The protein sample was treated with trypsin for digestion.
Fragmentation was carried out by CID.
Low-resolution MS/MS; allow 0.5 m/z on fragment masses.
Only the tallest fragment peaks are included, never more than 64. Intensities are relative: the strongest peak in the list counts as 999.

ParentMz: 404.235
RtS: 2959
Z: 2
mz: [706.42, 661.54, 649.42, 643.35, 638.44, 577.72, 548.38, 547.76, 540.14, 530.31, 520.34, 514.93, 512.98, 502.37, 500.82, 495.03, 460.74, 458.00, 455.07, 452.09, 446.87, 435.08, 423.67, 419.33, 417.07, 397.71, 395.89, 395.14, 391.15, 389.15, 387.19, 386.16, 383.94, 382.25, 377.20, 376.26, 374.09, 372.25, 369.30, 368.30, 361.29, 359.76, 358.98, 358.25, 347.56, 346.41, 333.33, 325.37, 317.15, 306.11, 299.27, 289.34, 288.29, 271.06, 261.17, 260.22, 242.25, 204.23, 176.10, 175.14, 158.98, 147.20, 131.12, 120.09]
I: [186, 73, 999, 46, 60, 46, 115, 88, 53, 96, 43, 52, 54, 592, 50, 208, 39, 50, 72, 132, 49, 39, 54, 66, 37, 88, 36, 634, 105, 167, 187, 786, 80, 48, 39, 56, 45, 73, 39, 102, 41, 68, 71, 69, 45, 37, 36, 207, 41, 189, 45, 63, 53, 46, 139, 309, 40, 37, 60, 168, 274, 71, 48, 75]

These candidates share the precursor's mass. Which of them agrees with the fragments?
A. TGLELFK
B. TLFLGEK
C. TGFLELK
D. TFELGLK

C (TGFLELK). The b and y ions that match come to 6 for A, 4 for B, 12 for C and 6 for D.

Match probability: 99%
Assignments:
649.42 y5
395.14 precursor-H2O 2+
502.37 y4
260.22 y2
158.98 b2
325.37 y5 2+
306.11 b3
706.42 y6
389.15 y3
548.38 b5
530.31 b5-H2O
120.09 Imm-F
372.25 y3-NH3
147.20 y1
419.33 b4
288.29 b3-H2O
131.12 a2
643.35 b6-H2O
242.25 y2-H2O